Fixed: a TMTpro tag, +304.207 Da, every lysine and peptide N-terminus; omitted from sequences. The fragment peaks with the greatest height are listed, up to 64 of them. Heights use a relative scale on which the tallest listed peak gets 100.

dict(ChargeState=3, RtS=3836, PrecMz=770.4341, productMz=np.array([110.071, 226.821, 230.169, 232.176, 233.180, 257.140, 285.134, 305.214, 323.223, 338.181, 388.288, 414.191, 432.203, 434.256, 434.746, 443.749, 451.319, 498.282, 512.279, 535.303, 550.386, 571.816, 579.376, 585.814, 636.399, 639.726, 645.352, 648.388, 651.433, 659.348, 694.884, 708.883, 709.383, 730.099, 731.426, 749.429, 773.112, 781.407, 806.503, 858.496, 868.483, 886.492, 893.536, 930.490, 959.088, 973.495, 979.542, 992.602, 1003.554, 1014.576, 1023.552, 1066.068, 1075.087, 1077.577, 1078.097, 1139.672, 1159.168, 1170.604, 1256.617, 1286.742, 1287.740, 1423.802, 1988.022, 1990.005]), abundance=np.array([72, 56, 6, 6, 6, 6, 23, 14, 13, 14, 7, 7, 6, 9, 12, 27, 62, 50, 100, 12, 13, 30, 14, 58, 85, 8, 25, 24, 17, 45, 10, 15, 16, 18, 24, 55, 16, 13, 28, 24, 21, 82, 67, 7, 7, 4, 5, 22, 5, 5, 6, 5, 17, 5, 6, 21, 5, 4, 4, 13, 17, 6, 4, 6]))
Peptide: ETITHHFFVSGIGQK
Chance of being right: 0.99
Modifications: only the fixed ones | Formula: C94[13C]14H167N23[15N]4O28 | Theoretical neutral mass: 2308.2825 Da | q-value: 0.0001 | Precursor neutral mass: 2308.280 Da
Ions assigned: 110.071: imm. H | 257.140: int. HF-CO | 285.134: int. HF | 305.214: tag ion | 432.203: int. HFF | 434.256: b1 | 434.746: b5-H2O 2+ | 443.749: b5 2+ | 451.319: y1 | 512.279: b6 2+ | 535.303: b2 | 579.376: y2 | 585.814: b7 2+ | 636.399: y3 | 648.388: b3 | 659.348: b8 2+ | 708.883: b9 2+ | 709.383: b9 2+ isotope | 731.426: b4-H2O | 749.429: b4 | 806.503: y5 | 858.496: a5 | 868.483: b5-H2O | 886.492: b5 | 893.536: y6 | 992.602: y7 | 1023.552: b6 | 1139.672: y8 | 1286.742: y9 | 1287.740: y9 isotope | 1423.802: y10

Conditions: Digestion was done with trypsin. MS instrument: Orbitrap Fusion Lumos.